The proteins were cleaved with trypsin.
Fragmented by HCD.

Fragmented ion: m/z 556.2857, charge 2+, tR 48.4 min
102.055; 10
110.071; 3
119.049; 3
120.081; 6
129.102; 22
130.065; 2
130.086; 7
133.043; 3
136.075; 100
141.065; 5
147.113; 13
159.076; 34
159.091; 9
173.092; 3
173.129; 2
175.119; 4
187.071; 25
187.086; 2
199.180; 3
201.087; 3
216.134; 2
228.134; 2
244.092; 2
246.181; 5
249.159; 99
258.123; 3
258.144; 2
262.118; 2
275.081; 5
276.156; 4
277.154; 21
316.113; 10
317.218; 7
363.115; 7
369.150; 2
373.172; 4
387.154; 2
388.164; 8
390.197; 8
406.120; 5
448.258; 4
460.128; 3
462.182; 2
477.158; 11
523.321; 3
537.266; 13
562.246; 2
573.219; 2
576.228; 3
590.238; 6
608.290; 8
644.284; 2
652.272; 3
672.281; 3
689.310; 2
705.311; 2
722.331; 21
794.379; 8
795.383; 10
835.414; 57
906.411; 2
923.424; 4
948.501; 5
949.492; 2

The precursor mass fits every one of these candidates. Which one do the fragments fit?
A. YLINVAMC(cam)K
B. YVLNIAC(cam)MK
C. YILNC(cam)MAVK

C fits best. A count of matched b and y ions gives 6 for A, 2 for B and 9 for C.

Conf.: 99%
Interpreted peaks:
- y(1)-H2O, 129.102
- y(1)-NH3, 130.086
- Imm-C(cam), 133.043
- Imm-Y, 136.075
- y(1), 147.113
- internal LN, 228.134
- y(2), 246.181
- a(2), 249.159
- internal NC(cam), 275.081
- b(2), 277.154
- y(3), 317.218
- internal C(cam)MA, 363.115
- internal LNC(cam), 388.164
- internal NC(cam)M, 406.120
- y(4), 448.258
- internal C(cam)MAV, 462.182
- internal NC(cam)MA, 477.158
- y(5), 608.290
- y(6)-NH3, 705.311
- y(6), 722.331
- y(7), 835.414
- y(8), 948.501